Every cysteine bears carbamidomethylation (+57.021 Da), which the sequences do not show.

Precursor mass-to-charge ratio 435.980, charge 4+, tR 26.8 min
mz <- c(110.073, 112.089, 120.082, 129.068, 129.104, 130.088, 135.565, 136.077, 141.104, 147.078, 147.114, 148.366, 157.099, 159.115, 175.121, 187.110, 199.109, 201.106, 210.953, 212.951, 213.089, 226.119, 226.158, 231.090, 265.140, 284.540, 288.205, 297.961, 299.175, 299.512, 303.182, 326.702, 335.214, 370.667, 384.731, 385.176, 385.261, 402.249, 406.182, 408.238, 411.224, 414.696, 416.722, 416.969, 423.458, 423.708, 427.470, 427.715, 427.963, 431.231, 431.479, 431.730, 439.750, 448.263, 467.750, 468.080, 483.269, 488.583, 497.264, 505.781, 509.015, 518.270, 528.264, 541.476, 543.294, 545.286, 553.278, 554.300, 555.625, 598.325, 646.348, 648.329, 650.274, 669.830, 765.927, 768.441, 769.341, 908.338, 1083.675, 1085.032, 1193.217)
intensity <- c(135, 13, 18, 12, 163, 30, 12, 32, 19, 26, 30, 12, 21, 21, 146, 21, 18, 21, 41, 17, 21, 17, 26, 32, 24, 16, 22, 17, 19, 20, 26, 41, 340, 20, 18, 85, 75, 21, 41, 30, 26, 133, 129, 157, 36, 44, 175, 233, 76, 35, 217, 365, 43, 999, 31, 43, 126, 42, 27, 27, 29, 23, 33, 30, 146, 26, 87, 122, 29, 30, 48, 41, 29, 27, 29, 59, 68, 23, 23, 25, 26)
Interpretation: [Acetyl]-NHRPSPDPEQRPLR
Conf.: secure
Share of listed intensity explained: 55%; Backbone bonds with an ion: 9 of 13; From protein: Transcription factor ETV6 (ETV6, P41212); Observed mass: 1739.891 Da; Stretches of unproven order: N1-H2, P4-S5, P8-E9, Q10-R11
Fragment annotation: 448.263 = y7^2, 431.730 = parent-NH3^4, 335.214 = y5^2, 431.479 = parent-H2O^4, 175.121 = y1, 110.073 = imm H, 414.696 = b7-H2O^2, 483.269 = y12^3, 554.300 = y9^2, 385.261 = y3, 646.348 = y11^2, 423.708 = b7^2, 439.750 = y7-NH3^2, 326.702 = y5-NH3^2, 431.231 = y11^3, 505.781 = y8^2, 497.264 = y8-NH3^2, 669.830 = b11-H2O^2, 545.286 = y9-H2O^2, 265.140 = b4-H2O^2, 288.205 = y2, 213.089 = internal PD, 299.512 = y7^3 isotope, 299.175 = y7^3, 112.089 = imm R-NH3, 129.068 = a1

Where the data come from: The sample originates from Homo sapiens. The peptide ions were fragmented by HCD.